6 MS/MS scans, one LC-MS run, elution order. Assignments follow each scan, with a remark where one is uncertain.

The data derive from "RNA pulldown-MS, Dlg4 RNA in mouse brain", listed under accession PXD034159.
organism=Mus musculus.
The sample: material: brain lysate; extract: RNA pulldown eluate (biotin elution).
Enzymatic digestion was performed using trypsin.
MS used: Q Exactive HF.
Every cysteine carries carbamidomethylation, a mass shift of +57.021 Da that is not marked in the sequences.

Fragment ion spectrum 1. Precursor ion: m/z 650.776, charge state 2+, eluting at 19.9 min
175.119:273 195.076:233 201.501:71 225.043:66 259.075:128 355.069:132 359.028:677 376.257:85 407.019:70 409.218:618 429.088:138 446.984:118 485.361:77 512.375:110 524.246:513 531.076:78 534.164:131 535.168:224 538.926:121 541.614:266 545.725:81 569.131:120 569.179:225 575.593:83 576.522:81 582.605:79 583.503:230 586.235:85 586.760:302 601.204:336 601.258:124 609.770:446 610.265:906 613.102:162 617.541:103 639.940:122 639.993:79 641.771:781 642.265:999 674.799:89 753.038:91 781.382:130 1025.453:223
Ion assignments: 175.119 = y1, 409.218 = y3, 524.246 = y4, 781.382 = y6, 1025.453 = y8, 259.075 = b2-NH3, 641.771 = precursor-H2O 2+, 642.265 = precursor-NH3 2+
ID: QM(+15.99)EDEKN(+0.98)SFR - 99%
PTMs: oxidation on M2 and deamidation on N7 | Backbone bonds with an ion: 5 of 9 | Stretches of unproven order: Q1-M2, E3-D4, E5-K6, S8-F9

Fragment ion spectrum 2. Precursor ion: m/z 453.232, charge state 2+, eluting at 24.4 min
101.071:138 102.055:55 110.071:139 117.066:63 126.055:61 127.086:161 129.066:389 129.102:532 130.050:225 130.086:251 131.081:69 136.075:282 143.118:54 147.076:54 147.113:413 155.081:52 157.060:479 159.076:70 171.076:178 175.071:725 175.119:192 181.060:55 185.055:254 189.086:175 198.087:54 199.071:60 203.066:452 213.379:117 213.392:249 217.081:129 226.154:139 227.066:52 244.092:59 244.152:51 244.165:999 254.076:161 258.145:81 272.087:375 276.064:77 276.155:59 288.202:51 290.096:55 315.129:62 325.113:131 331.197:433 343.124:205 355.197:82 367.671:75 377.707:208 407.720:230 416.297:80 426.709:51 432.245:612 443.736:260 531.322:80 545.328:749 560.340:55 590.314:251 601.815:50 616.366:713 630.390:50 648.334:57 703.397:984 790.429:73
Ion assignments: 147.113 = y1, 244.165 = y2, 331.197 = y3, 432.245 = y4, 545.328 = y5, 616.366 = y6, 703.397 = y7, 790.429 = y8, 203.066 = b2, 290.096 = b3, 129.102 = y1-H2O, 130.086 = y1-NH3, 226.154 = y2-H2O, 185.055 = b2-H2O, 272.087 = b3-H2O, 343.124 = b4-H2O, 175.071 = a2, 131.081 = int(SA-CO), 159.076 = int(SA), 171.076 = int(TS-H2O), 189.086 = int(TS)
ID: N(+0.98)SSAITSPK - 99%
PTMs: deamidation on N1 | Backbone bonds with an ion: 8 of 8 | Stretches of unproven order: none

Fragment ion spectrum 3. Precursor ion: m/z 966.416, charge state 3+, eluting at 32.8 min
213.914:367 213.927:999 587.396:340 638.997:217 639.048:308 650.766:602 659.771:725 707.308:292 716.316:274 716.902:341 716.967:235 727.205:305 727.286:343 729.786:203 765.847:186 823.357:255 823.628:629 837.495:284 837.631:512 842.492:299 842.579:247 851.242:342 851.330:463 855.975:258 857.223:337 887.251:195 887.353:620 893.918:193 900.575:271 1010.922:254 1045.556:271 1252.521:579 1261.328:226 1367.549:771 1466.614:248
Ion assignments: 1252.521 = y11, 1367.549 = y12, 1466.614 = y13, 659.771 = b11 2+, 716.316 = b12 2+, 765.847 = b13 2+, 823.357 = b14 2+, 650.766 = b11-H2O 2+, 707.308 = b12-H2O 2+
ID: KREDEEEEEGSIVN(+0.98)GSTTEDEEQTR - 60%

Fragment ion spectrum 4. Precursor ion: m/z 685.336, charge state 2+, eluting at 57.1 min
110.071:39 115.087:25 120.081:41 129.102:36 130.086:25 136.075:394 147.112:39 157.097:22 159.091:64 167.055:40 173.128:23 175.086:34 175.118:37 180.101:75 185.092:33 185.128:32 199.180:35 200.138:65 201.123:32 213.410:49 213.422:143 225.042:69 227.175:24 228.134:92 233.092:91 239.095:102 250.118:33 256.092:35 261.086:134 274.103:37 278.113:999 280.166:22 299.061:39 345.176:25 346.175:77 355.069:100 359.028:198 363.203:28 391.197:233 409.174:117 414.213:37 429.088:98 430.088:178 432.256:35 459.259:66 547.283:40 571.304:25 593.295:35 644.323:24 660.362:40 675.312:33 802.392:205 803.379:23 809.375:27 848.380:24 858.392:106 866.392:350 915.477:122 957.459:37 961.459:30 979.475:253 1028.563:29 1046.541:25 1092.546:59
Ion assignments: 147.112 = y1, 409.174 = y3, 593.295 = y5, 809.375 = y7, 866.392 = y8, 979.475 = y9, 278.113 = b2, 391.197 = b3, 129.102 = y1-H2O, 130.086 = y1-NH3, 345.176 = y3-CH4SO, 644.323 = y6-CH4SO, 802.392 = y8-CH4SO, 848.380 = y8-H2O, 915.477 = y9-CH4SO, 961.459 = y9-H2O, 1028.563 = y10-CH4SO, 261.086 = b2-NH3, 250.118 = a2, 363.203 = a3, 185.128 = int(AI), 199.180 = int(IL-CO), 200.138 = int(NI-CO), 227.175 = int(IL), 228.134 = int(NI), 256.092 = int(GTN(+0.98)-H2O), 274.103 = int(GTN(+0.98)), 136.075 = imm. Y
ID: YNILGTN(+0.98)AIM(+15.99)DK - 98%
PTMs: deamidation on N7 and oxidation on M10 | Backbone bonds with an ion: 7 of 11 | Stretches of unproven order: Y1-N2, T6-N7, A8-I9, M10-D11

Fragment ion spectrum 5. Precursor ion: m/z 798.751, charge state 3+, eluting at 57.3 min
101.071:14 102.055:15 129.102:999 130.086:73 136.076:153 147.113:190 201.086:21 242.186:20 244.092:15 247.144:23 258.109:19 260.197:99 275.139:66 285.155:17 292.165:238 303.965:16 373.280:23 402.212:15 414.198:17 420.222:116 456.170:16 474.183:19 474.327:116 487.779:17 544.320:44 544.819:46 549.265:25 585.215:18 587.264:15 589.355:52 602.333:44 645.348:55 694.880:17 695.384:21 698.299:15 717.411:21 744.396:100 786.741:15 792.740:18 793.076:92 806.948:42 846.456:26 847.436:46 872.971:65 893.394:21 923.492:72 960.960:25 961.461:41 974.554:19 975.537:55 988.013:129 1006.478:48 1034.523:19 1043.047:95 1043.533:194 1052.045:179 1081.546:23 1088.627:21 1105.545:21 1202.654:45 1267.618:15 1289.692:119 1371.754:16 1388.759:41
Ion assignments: 147.113 = y1, 260.197 = y2, 373.280 = y3, 474.327 = y4, 717.411 = y6, 846.456 = y7, 974.554 = y8, 487.779 = y8 2+, 544.320 = y9 2+, 1202.654 = y10, 1289.692 = y11, 645.348 = y11 2+, 1388.759 = y12, 694.880 = y12 2+, 872.971 = y15 2+, 923.492 = y16 2+, 988.013 = y17 2+, 1052.045 = y18 2+, 744.396 = y19 3+, 292.165 = b2, 420.222 = b3, 549.265 = b4, 275.139 = b4 2+, 893.394 = b7, 1006.478 = b8, 1105.545 = b9, 960.960 = b16 2+, 129.102 = y1-H2O, 130.086 = y1-NH3, 242.186 = y2-H2O, 806.948 = y14-NH3 2+, 1043.533 = y18-NH3 2+, 402.212 = b3-H2O, 792.740 = precursor-H2O 3+, 793.076 = precursor-NH3 3+, 244.092 = int(DQ), 258.109 = int(QE), 474.183 = int(QETD), 101.071 = imm. Q, 102.055 = imm. E, 136.076 = imm. Y, 544.819 = y9 2+ M+1, 695.384 = y12 2+ M+1, 961.461 = b16 2+ M+1
ID: YKQETDQLVSN(+0.98)LKEENTLLK - 50% / YKQETDQLVSNLKEEN(+0.98)TLLK - 45%
Too few site-determining ions to place the modification firmly.

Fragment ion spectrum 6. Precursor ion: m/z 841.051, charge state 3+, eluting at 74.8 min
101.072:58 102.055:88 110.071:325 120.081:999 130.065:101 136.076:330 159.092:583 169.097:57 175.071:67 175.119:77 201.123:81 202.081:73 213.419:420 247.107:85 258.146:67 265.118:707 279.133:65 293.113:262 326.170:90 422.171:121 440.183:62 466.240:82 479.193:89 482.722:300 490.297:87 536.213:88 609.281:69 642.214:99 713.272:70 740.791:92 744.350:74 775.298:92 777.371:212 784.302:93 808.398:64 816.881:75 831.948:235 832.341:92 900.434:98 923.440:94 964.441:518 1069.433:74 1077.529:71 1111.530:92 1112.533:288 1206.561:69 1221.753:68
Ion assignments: 490.297 = y4, 964.441 = y8, 482.722 = y8 2+, 1077.529 = y9, 1206.561 = y10, 293.113 = b2, 440.183 = b3, 900.434 = y8-CH4SO, 422.171 = b3-H2O, 479.193 = b4-H2O, 536.213 = b5-H2O, 102.055 = a1, 265.118 = a2, 201.123 = int(SI), 120.081 = imm. F, 136.076 = imm. Y
ID: EYFGGFGEVESIELPM(+15.99)DN(+0.98)KTNK - 80% / EYFGGFGEVESIELPM(+15.99)DNKTN(+0.98)K - 5%
Too few site-determining ions to place the modification firmly.